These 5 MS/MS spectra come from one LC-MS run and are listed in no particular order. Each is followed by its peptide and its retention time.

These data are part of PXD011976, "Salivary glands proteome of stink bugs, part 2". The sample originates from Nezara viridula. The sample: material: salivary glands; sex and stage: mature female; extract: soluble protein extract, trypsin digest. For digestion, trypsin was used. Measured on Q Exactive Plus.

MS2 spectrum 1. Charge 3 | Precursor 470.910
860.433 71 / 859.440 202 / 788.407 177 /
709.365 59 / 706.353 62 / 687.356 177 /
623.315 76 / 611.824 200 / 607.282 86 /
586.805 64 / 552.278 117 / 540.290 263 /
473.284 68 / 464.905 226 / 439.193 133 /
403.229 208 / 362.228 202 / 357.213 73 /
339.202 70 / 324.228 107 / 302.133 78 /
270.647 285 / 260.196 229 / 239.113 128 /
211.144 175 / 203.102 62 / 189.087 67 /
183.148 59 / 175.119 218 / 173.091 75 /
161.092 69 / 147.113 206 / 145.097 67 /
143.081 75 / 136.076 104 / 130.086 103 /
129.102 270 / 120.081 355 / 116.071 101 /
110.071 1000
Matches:
- HTAEIATFHLDR (prob. 0.99)
Assigned peaks:
860.433 71 n/a / 859.440 202 y7 / 788.407 177 y6 /
709.365 59 n/a / 706.353 62 b7-H2O / 687.356 177 y5 /
623.315 76 b6 / 611.824 200 n/a / 607.282 86 n/a /
586.805 64 y10++ / 552.278 117 b5 / 540.290 263 y4 /
473.284 68 n/a / 464.905 226 p-H2O+++ / 439.193 133 b4 /
403.229 208 y3 / 362.228 202 n/a / 357.213 73 n/a /
339.202 70 n/a / 324.228 107 n/a / 302.133 78 int TAE /
270.647 285 y4++ / 260.196 229 n/a / 239.113 128 b2 /
211.144 175 n/a / 203.102 62 n/a / 189.087 67 n/a /
183.148 59 n/a / 175.119 218 y1 / 173.091 75 int TA /
161.092 69 n/a / 147.113 206 n/a / 145.097 67 int TA-CO /
143.081 75 n/a / 136.076 104 n/a / 130.086 103 n/a /
129.102 270 n/a / 120.081 355 Imm-F / 116.071 101 n/a /
110.071 1000 Imm-H
Recorded at 24.9 min

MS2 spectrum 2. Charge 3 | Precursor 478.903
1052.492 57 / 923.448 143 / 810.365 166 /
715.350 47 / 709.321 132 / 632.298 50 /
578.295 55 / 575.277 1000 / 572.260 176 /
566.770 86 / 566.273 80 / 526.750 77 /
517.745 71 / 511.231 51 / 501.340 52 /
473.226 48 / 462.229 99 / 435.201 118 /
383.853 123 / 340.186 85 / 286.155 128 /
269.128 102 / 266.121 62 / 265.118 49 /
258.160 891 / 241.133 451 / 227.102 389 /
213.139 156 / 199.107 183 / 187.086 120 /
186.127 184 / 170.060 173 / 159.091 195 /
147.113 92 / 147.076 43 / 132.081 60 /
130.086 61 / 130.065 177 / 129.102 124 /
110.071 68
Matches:
- WVPEITHHC[Carbamidomethyl]QK (prob. 0.99)
Assigned peaks:
1052.492 57 y8 / 923.448 143 y7 / 810.365 166 y6 /
715.350 47 int PEITHH / 709.321 132 y5 / 632.298 50 n/a /
578.295 55 int PEITH / 575.277 1000 y9++ / 572.260 176 y4 /
566.770 86 y9-H2O++ M+1 / 566.273 80 y9-H2O++ / 526.750 77 y8++ /
517.745 71 y8-H2O++ / 511.231 51 n/a / 501.340 52 n/a /
473.226 48 p-NH3+++ / 462.229 99 y7++ / 435.201 118 y3 /
383.853 123 y9+++ / 340.186 85 int PEI / 286.155 128 b2 /
269.128 102 n/a / 266.121 62 n/a / 265.118 49 n/a /
258.160 891 a2 / 241.133 451 n/a / 227.102 389 int PE /
213.139 156 n/a / 199.107 183 int PE-CO / 187.086 120 n/a /
186.127 184 n/a / 170.060 173 n/a / 159.091 195 Imm-W /
147.113 92 y1 / 147.076 43 n/a / 132.081 60 n/a /
130.086 61 y1-NH3 / 130.065 177 n/a / 129.102 124 y1-H2O /
110.071 68 Imm-H
Recorded at 18.9 min

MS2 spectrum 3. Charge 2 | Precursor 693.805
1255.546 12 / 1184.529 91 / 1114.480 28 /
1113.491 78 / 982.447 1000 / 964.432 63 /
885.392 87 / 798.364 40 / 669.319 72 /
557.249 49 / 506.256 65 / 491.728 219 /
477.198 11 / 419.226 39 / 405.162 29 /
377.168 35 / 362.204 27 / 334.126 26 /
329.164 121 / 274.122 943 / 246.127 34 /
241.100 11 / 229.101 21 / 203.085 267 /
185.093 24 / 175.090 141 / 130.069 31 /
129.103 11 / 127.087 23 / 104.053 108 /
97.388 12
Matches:
- MAAMPSEYSGGGTK (prob. 0.99)
Assigned peaks:
1255.546 12 n/a / 1184.529 91 y12 / 1114.480 28 n/a /
1113.491 78 y11 / 982.447 1000 y10 / 964.432 63 y10-H2O /
885.392 87 y9 / 798.364 40 y8 / 669.319 72 y7 /
557.249 49 y11++ / 506.256 65 y6 / 491.728 219 y10++ /
477.198 11 int PSEY / 419.226 39 y5 / 405.162 29 b4 /
377.168 35 a4 / 362.204 27 y4 / 334.126 26 n/a /
329.164 121 n/a / 274.122 943 b3 / 246.127 34 a3 /
241.100 11 n/a / 229.101 21 int MP / 203.085 267 b2 /
185.093 24 int PS / 175.090 141 a2 / 130.069 31 n/a /
129.103 11 y1-H2O / 127.087 23 n/a / 104.053 108 Imm-M /
97.388 12 n/a
Recorded at 20.5 min

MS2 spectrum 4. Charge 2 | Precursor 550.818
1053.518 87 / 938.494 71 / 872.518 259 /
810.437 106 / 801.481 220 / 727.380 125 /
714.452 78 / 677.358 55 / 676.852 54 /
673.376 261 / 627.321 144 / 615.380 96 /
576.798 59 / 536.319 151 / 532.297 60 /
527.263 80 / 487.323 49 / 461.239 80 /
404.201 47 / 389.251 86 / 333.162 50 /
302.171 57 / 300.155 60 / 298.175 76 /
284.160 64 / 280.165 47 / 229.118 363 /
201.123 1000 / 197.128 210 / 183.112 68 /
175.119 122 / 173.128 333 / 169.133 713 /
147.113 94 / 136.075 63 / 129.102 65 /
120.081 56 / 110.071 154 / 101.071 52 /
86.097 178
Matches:
- DLASVQNLIK (prob. 0.99)
Assigned peaks:
1053.518 87 n/a / 938.494 71 n/a / 872.518 259 y8 /
810.437 106 n/a / 801.481 220 y7 / 727.380 125 n/a /
714.452 78 y6 / 677.358 55 n/a / 676.852 54 n/a /
673.376 261 n/a / 627.321 144 n/a / 615.380 96 y5 /
576.798 59 n/a / 536.319 151 n/a / 532.297 60 n/a /
527.263 80 n/a / 487.323 49 y4 / 461.239 80 n/a /
404.201 47 n/a / 389.251 86 n/a / 333.162 50 n/a /
302.171 57 n/a / 300.155 60 b3 / 298.175 76 n/a /
284.160 64 n/a / 280.165 47 n/a / 229.118 363 b2 /
201.123 1000 a2 / 197.128 210 n/a / 183.112 68 n/a /
175.119 122 n/a / 173.128 333 n/a / 169.133 713 n/a /
147.113 94 y1 / 136.075 63 n/a / 129.102 65 y1-H2O /
120.081 56 n/a / 110.071 154 n/a / 101.071 52 Imm-Q /
86.097 178 Imm-L/I
Recorded at 37.6 min

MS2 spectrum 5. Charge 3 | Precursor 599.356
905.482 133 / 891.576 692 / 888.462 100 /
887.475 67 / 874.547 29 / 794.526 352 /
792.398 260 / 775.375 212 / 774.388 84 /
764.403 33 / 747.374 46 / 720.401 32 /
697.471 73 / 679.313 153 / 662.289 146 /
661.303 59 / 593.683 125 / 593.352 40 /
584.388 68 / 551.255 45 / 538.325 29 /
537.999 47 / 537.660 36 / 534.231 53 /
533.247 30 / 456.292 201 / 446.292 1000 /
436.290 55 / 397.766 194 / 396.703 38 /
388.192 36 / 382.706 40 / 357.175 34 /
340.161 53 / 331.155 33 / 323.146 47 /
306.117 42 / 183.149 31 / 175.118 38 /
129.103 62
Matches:
- QGHLDQLLPPLKPLAR (prob. 0.99)
Assigned peaks:
905.482 133 b8 / 891.576 692 y8 / 888.462 100 b8-NH3 /
887.475 67 b8-H2O / 874.547 29 y8-NH3 / 794.526 352 y7 /
792.398 260 b7 / 775.375 212 b7-NH3 / 774.388 84 b7-H2O /
764.403 33 a7 / 747.374 46 n/a / 720.401 32 n/a /
697.471 73 y6 / 679.313 153 b6 / 662.289 146 b6-NH3 /
661.303 59 b6-H2O / 593.683 125 p-NH3+++ / 593.352 40 p-H2O+++ /
584.388 68 y5 / 551.255 45 b5 / 538.325 29 n/a /
537.999 47 y14+++ M+1 / 537.660 36 y14+++ / 534.231 53 b5-NH3 /
533.247 30 b5-H2O / 456.292 201 y4 / 446.292 1000 y8++ /
436.290 55 int PPLK / 397.766 194 y7++ / 396.703 38 b7++ /
388.192 36 b7-NH3++ / 382.706 40 n/a / 357.175 34 int LDQ /
340.161 53 b6++ / 331.155 33 b6-H2O++ / 323.146 47 b3 /
306.117 42 b3-NH3 / 183.149 31 n/a / 175.118 38 y1 /
129.103 62 n/a
Recorded at 38.6 min